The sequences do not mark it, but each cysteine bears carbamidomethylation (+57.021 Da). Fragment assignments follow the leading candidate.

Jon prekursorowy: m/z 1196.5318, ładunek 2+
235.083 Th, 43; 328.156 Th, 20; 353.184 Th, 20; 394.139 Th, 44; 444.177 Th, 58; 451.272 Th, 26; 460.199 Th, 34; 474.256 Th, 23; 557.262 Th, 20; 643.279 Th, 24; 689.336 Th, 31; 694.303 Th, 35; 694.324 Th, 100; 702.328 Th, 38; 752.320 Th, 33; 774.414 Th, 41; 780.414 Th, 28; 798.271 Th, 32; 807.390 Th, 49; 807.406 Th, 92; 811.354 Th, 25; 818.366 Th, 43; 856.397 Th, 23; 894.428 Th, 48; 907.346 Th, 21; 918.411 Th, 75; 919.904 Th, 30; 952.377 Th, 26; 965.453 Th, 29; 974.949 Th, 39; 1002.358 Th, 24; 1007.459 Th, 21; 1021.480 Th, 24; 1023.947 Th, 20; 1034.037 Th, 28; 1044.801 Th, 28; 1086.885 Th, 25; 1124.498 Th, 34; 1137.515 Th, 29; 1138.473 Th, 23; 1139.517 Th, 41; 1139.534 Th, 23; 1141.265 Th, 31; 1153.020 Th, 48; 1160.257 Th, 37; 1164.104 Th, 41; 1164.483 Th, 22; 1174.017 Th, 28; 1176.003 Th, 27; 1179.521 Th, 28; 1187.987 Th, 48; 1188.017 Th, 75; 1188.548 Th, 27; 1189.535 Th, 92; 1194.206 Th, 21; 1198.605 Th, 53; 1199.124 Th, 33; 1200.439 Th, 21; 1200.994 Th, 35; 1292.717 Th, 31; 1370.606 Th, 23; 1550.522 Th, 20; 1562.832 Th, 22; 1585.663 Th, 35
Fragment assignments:
* 444.177 = b4
* 557.262 = b5
* 694.324 = b6
* 702.328 = y6
* 807.406 = b7
* 894.428 = b8
* 918.411 = y16^2
* 974.949 = y17^2
* 1007.459 = b9-H2O
* 1023.947 = y18-NH3^2
* 1188.017 = prec-NH3^2
* 1585.663 = y14
Likeliest peptide: DVNDIHLSMSQTSFDNNNQGR, 0.90
Calculated mass: 2391.0509 Da; Precursor error: -0.8 ppm; Backbone bonds with an ion: 6 of 20; Neutral mass: 2391.049 Da; Order not fixed by the main ion series: D1-D4, M9-D15, N16-R21

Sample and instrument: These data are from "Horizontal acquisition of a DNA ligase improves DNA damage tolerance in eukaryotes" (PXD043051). The material is from Adineta vaga. Recorded for this sample: material: whole animal soluble protein extract. Proteolytic enzyme: trypsin. Which instrument? timsTOF Pro.